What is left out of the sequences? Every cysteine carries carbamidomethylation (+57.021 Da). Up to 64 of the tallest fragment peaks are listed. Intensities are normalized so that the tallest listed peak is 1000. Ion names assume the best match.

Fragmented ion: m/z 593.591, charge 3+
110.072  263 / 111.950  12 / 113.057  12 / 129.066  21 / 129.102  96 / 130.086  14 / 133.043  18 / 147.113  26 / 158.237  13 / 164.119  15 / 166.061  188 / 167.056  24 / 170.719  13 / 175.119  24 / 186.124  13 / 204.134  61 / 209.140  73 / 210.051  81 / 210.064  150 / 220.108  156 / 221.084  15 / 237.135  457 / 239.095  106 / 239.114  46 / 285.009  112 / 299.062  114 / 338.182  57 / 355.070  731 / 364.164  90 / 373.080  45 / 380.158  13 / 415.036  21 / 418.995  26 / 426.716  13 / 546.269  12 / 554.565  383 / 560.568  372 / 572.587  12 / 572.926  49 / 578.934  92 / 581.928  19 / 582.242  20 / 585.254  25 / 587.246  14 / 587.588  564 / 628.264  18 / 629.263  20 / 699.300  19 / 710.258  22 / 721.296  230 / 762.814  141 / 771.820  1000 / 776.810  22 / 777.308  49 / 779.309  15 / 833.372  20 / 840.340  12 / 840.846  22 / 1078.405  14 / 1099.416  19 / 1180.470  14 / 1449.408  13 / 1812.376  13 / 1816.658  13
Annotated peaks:
771.820	y13²⁺
587.588	parent-H2O³⁺
237.135	b2
560.568	y14³⁺
110.072	immonium H
721.296	y12²⁺
762.814	y13-H2O²⁺
129.102	y1-H2O
364.164	y3
209.140	a2
204.134	y2
338.182	b3
239.114	internal HT
147.113	y1
710.258	y6
1099.416	y9
699.300	b12-H2O²⁺
628.264	y10²⁺
133.043	immonium C(cam)
779.309	b13-H2O²⁺
130.086	y1-NH3
186.124	y2-H2O
546.269	internal ERPY
Putative IDs:
* VHTGERPYECGECGK 0.60
* VHTGERPYECDACGK 0.25
More than one sequence is compatible with the scan.

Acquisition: Sample from Homo sapiens. Conditions of this sample: strain: U2OS; material: cells; method: Q Exactive HF. The enzyme used for digestion was trypsin. Fragmentation: HCD.